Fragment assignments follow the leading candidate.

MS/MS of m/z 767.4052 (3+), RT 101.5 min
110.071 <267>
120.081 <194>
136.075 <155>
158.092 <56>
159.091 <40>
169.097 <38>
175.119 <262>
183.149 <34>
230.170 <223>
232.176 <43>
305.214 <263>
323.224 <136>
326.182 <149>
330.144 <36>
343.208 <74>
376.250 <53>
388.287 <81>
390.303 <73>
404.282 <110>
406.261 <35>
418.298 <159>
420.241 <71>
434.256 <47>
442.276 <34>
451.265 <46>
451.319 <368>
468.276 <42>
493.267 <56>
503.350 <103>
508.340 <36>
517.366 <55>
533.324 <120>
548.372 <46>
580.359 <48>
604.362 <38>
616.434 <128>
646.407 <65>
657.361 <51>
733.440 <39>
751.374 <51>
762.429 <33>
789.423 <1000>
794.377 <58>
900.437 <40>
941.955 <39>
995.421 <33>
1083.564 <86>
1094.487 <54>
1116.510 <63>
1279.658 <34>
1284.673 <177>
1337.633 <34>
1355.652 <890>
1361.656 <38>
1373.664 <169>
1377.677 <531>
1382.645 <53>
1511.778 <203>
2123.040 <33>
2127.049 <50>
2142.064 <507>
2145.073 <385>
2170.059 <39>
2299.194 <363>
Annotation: 136.075 Imm-Y, 158.092 y(1)-NH3+, 175.119 y(1)+, 305.214 tag ion, 326.182 y(3)-NH3+, 343.208 y(3)+, 390.303 a(1)+, 418.298 b(1)+, 442.276 y(4)+, 517.366 b(2)+, 789.423 y(7)+, 941.955 y(17)++, 1511.778 b(11)+
Rank 1: (tmtpro)-LVQAAQMLQSDPYSVPAR, carrying a sodium ion in place of a proton (+21.982 Da) at an undetermined site
Assignment confidence: 40%
Alternatives: other (confidence 60%)
Neutral mass: 2299.194 Da

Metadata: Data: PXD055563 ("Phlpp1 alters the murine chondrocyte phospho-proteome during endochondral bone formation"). Derived from Mus musculus. Digestion of the proteins employed trypsin. Instrument | Orbitrap Fusion Lumos.